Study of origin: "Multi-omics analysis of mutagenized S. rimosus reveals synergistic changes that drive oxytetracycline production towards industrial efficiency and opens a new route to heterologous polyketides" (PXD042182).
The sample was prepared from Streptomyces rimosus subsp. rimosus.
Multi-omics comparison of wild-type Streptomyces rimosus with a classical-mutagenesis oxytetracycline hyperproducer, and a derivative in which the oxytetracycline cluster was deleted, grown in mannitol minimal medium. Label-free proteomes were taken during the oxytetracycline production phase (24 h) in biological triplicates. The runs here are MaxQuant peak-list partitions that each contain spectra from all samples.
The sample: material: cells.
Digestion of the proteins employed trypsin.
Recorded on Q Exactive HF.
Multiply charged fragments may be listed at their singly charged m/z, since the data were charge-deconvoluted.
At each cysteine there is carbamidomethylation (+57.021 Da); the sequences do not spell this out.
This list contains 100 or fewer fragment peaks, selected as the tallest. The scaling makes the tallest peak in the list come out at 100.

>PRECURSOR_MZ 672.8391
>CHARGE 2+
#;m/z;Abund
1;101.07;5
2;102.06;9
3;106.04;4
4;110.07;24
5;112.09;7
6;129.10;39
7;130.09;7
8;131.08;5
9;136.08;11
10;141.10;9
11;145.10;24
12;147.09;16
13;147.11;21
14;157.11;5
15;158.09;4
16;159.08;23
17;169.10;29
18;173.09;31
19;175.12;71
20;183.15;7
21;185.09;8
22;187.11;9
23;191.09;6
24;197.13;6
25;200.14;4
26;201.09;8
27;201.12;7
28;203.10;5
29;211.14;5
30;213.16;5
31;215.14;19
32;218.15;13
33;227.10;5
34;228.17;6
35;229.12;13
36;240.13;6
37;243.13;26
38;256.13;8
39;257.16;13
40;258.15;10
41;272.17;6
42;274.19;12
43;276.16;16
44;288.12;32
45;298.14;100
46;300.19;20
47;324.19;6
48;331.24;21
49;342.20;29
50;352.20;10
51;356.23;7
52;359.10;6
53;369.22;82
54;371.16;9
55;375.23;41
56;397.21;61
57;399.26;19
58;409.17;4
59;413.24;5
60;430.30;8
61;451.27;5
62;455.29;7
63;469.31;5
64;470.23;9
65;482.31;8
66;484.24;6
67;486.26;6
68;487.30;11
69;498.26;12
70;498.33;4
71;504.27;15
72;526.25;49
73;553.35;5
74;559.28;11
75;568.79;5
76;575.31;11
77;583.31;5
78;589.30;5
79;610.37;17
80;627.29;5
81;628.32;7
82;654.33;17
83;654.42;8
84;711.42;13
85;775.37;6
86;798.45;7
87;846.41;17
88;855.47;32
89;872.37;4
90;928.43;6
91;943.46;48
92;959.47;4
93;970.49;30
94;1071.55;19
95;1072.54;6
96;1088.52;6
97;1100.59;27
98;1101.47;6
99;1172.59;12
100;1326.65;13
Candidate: TATTDGSTGALPPR
Est. probability: 99%
Modifications: none
Molecular formula: C55H93N17O22
Calculated monoisotopic mass: 1343.6681 Da
Explained intensity: 26%
Cleavages seen: 12 of 13
Neutral mass: 1343.664 Da
Marked peaks:
- 112.09: immonium R-NH3
- 145.10: a2
- 157.11: y1-H2O
- 158.09: y1-NH3
- 173.09: b2
- 175.12: y1
- 256.13: b3-H2O
- 272.17: y2
- 352.20: y3-NH3
- 369.22: y3
- 482.31: y4
- 553.35: y5
- 610.37: y6
- 711.42: y7
- 798.45: y8
- 855.47: y9
- 970.49: y10
- 1071.55: y11
- 1172.59: y12